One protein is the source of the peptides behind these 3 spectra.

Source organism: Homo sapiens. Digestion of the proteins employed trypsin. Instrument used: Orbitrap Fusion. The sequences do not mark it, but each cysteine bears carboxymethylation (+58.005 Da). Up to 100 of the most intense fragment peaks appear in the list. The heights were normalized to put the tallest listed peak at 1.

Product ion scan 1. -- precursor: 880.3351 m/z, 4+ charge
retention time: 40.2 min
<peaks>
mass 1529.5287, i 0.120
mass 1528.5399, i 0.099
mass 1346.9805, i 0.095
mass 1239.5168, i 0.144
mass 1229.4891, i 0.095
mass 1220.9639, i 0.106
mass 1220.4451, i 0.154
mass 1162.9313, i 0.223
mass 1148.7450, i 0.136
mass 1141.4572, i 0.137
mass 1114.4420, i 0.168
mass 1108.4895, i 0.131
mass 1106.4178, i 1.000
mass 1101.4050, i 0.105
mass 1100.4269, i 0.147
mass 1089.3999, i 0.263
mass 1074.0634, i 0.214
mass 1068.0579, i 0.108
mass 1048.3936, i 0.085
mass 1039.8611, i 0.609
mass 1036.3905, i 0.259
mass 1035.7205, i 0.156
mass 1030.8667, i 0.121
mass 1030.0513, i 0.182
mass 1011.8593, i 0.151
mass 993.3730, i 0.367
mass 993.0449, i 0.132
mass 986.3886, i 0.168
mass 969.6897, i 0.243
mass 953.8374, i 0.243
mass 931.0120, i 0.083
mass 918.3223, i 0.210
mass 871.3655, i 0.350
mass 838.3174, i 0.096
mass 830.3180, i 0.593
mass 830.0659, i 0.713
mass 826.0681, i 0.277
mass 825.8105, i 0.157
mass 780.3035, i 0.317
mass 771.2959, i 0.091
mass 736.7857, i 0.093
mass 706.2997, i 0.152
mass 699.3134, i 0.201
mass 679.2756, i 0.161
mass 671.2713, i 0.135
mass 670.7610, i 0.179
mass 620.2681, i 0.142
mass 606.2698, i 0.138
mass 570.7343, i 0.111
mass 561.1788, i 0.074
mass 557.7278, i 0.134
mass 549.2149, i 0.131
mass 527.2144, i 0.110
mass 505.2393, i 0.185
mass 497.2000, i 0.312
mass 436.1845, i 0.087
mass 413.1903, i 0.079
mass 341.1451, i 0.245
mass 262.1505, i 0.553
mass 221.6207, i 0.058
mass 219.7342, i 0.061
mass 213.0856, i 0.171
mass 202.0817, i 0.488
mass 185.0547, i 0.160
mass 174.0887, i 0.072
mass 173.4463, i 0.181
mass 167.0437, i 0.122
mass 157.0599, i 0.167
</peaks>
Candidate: SNPDQADVDHDFVGDACDSDQDQDGDGHQDSR [99%]
Assigned peaks:
mz,ion
262.1505,y2
505.2393,y4
699.3134,y6
871.3655,y8
436.1845,y8++
986.3886,y9
1114.4420,y10
557.7278,y10++
1229.4891,y11
679.2756,y12++
736.7857,y13++
780.3035,y14++
918.3223,y16++
953.8374,y17++
1039.8611,y19++
1089.3999,y20++
1162.9313,y21++
1220.4451,y22++
931.0120,y25+++
993.0449,y27+++
1035.7205,y28+++
1074.0634,y29+++
1106.4178,y30+++
830.0659,y30++++
202.0817,b2
671.2713,b12++
549.2149,y10-NH3++
670.7610,y12-NH3++
771.2959,y14-H2O++
1030.8667,y19-H2O++
185.0547,b2-NH3
174.0887,a2
213.0856,int(PD)
341.1451,int(PDQ)
830.3180,y30++++ iso1
993.3730,y27+++ iso1

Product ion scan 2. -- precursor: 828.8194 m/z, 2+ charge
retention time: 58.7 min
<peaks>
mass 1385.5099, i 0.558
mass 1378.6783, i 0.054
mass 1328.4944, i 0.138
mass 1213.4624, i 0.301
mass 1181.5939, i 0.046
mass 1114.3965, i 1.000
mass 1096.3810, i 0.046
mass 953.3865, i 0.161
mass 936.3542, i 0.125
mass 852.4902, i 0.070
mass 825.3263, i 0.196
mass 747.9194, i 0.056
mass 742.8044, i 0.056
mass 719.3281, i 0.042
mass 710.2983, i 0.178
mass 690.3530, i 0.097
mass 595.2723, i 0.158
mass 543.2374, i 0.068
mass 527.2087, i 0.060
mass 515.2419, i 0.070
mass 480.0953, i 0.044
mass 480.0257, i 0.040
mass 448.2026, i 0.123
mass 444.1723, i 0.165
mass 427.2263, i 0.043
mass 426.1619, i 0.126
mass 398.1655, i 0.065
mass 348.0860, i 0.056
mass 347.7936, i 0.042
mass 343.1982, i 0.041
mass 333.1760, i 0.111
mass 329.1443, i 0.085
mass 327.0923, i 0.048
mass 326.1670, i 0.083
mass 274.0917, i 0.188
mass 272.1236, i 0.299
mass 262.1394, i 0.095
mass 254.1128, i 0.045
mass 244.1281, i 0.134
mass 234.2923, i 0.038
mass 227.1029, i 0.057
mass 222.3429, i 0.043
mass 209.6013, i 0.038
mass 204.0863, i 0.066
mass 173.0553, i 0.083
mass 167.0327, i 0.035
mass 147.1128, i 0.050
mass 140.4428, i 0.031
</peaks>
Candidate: DGVGDVCQDDFDADK [99%]
Assigned peaks:
mz,ion
147.1128,y1
262.1394,y2
333.1760,y3
448.2026,y4
595.2723,y5
710.2983,y6
825.3263,y7
953.3865,y8
1114.3965,y9
1213.4624,y10
1328.4944,y11
1385.5099,y12
173.0553,b2
272.1236,b3
329.1443,b4
444.1723,b5
543.2374,b6
936.3542,y8-NH3
1096.3810,y9-H2O
254.1128,b3-H2O
426.1619,b5-H2O
244.1281,a3
515.2419,a6

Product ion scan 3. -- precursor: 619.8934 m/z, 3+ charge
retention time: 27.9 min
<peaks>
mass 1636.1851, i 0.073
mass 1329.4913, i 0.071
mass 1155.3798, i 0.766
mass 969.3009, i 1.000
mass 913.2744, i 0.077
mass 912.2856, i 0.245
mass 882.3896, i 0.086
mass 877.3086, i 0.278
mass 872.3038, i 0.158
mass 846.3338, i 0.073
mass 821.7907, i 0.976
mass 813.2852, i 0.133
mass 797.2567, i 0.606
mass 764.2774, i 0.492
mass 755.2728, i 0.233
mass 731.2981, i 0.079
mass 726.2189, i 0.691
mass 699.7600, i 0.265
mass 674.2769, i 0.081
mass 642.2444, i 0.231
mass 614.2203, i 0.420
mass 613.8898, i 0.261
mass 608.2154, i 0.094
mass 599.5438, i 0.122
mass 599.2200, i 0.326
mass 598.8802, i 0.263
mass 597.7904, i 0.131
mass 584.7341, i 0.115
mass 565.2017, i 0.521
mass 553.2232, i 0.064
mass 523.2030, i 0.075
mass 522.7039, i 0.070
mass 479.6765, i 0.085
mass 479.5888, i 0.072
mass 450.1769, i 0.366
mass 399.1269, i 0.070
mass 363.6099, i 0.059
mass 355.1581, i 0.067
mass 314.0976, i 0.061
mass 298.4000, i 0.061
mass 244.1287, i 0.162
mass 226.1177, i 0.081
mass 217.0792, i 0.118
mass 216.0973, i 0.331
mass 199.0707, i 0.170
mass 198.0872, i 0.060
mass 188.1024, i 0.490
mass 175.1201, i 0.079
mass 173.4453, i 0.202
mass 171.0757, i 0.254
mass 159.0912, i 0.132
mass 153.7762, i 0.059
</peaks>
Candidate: NTDEDKWGDACDNCR [99%]
Assigned peaks:
mz,ion
175.1201,y1
450.1769,y3
565.2017,y4
726.2189,y5
363.6099,y5++
797.2567,y6
399.1269,y6++
912.2856,y7
969.3009,y8
1155.3798,y9
642.2444,y10++
699.7600,y11++
764.2774,y12++
821.7907,y13++
872.3038,y14++
216.0973,b2
217.0792,y3-NH3++
755.2728,y12-H2O++
813.2852,y13-NH3++
198.0872,b2-H2O
199.0707,b2-NH3
314.0976,b3-NH3
522.7039,b9-NH3++
188.1024,a2
613.8898,parent-H2O+++
614.2203,parent-NH3+++
244.1287,int(DK)
159.0912,immonium W
523.2030,b9-NH3++ iso1

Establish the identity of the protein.
Cartilage oligomeric matrix protein (COMP, P49747).

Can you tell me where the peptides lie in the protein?
NTDEDKWGDACDNCR (338-352), SNPDQADVDHDFVGDACDSDQDQDGDGHQDSR (414-445), DGVGDVCQDDFDADK (498-512).

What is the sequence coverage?
Of the 757 residues in the protein, the peptides cover 62, or 8%.